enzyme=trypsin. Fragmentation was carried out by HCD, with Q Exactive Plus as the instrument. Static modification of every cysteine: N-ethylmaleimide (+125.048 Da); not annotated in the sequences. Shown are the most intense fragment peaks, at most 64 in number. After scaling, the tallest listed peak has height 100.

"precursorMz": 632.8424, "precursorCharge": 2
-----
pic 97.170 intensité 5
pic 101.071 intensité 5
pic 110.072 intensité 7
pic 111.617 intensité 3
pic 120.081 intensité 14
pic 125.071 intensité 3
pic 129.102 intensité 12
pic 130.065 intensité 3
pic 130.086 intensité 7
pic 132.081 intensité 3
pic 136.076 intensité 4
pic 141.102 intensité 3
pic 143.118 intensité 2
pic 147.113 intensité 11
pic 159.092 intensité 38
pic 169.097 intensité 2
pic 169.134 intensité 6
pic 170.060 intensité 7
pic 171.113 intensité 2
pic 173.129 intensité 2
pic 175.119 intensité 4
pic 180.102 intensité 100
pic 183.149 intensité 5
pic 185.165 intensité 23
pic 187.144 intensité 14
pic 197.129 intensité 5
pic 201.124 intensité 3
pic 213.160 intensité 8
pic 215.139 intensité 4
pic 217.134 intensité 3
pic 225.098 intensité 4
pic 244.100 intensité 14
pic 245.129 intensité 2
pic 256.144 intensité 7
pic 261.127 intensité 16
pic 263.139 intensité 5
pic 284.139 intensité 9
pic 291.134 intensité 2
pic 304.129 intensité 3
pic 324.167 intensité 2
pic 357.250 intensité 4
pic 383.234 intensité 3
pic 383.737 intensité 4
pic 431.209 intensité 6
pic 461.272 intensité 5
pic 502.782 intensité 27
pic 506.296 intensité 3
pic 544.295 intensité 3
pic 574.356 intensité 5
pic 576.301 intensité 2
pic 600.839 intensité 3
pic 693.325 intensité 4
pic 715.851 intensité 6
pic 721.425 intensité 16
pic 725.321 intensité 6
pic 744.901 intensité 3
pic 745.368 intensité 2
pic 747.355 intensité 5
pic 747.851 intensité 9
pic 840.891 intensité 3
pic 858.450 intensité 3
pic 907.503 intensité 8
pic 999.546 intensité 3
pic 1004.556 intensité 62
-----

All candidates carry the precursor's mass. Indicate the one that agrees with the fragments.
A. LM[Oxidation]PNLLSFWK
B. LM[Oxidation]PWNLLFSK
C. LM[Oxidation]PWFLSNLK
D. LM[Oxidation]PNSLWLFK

LM[Oxidation]PWFLSNLK (C).

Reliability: 99%
Fragment annotation:
1004.556  y8
159.092  W immonium
502.782  y8++
261.127  b2
721.425  y6
120.081  F immonium
129.102  y1-H2O
147.113  y1
907.503  y7
130.086  y1-NH3
431.209  PWF internal
574.356  y5
197.129  b2-CH4SO
461.272  y4
544.295  PWFL internal
600.839  precursor-CH4SO++
576.301  y9++
745.368  PWFLSN internal